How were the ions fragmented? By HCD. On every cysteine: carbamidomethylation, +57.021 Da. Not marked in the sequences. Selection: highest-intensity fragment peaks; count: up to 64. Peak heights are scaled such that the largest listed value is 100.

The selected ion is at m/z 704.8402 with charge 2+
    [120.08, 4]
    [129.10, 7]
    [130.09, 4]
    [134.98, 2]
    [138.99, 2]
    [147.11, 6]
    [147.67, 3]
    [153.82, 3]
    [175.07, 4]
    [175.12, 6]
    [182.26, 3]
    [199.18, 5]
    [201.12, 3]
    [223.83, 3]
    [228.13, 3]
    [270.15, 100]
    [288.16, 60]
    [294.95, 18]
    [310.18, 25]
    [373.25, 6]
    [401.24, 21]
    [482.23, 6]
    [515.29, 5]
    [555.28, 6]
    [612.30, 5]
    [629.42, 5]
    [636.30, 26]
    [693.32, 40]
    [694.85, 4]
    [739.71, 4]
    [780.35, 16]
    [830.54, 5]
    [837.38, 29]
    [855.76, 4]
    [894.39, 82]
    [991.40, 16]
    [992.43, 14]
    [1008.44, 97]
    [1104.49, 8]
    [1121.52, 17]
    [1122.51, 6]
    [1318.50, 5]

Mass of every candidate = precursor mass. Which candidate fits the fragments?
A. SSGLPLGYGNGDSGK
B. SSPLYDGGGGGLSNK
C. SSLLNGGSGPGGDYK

SSLLNGGSGPGGDYK, choice C. Matched b and y ions by option: 2 for A, 2 for B and 14 for C.

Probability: 0.99
Peaks accounted for: 147.11 y1, 310.18 y2, 482.23 y4, 636.30 y6, 693.32 y7, 780.35 y8, 837.38 y9, 894.39 y10, 1008.44 y11, 1121.52 y12, 175.07 b2, 288.16 b3, 401.24 b4, 515.29 b5, 129.10 y1-H2O, 130.09 y1-NH3, 991.40 y11-NH3, 1104.49 y12-NH3, 270.15 b3-H2O, 555.28 b6-NH3, 612.30 b7-NH3, 373.25 a4, 201.12 internal SL